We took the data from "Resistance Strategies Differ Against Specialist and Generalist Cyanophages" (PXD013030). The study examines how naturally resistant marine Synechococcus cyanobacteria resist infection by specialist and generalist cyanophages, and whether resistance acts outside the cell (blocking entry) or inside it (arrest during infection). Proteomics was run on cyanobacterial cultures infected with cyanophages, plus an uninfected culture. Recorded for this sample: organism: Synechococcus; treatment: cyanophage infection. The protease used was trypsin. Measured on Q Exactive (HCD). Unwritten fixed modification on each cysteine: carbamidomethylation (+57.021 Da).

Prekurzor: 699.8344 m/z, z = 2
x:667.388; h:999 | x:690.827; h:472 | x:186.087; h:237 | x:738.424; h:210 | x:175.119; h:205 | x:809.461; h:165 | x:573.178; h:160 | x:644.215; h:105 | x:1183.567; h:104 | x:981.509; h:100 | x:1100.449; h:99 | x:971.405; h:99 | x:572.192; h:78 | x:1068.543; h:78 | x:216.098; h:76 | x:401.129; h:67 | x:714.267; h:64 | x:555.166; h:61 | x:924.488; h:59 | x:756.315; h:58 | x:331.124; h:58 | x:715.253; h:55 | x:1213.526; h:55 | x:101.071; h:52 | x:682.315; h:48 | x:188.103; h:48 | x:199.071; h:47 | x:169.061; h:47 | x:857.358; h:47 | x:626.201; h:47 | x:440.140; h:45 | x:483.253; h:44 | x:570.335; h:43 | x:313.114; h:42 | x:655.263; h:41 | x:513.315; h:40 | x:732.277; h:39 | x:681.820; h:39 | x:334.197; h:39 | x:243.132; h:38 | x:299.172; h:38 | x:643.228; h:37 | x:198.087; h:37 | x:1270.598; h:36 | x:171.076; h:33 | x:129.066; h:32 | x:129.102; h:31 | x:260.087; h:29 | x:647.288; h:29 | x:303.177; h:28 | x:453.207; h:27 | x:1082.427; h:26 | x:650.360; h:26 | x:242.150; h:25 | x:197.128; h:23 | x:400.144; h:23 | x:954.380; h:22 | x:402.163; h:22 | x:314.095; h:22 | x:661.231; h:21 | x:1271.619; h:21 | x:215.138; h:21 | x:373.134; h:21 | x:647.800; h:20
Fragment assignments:
  175.119 y1+ +R
  303.177 y2+ +Q
  513.315 y4+ +PL
  570.335 y5+ +G
  667.388 y6+ +P
  738.424 y7+ +A
  809.461 y8+ +A
  924.488 y9+ +D
  981.509 y10+ +G
  1068.543 y11+ +S
  1183.567 y12+ +D
  1270.598 y13+ +S
  216.098 b2+ +QS
  331.124 b3+ +D
  732.277 b8+
  650.360 y6-NH3+
  198.087 b2-H2O+
  199.071 b2-NH3+
  313.114 b3-H2O+
  314.095 b3-NH3+
  400.144 b4-H2O+
  401.129 b4-NH3+
  572.192 b6-H2O+
  573.178 b6-NH3+
  643.228 b7-H2O+
  644.215 b7-NH3+
  714.267 b8-H2O+
  715.253 b8-NH3+
  101.071 a1+
  188.103 a2+
  690.827 precursor-H2O++
  242.150 internal LQ
  260.087 internal DSG
Sequences that fit:
#1 QSDSGDAAPGPLQR: 0.99
Modifications: none
Chemical formula: C56H91N19O23
Calculated mass: 1397.6535 Da
Matched intensity: 72%
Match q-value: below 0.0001
Observed mass: 1397.654 Da
Order taken from the database: P11-L12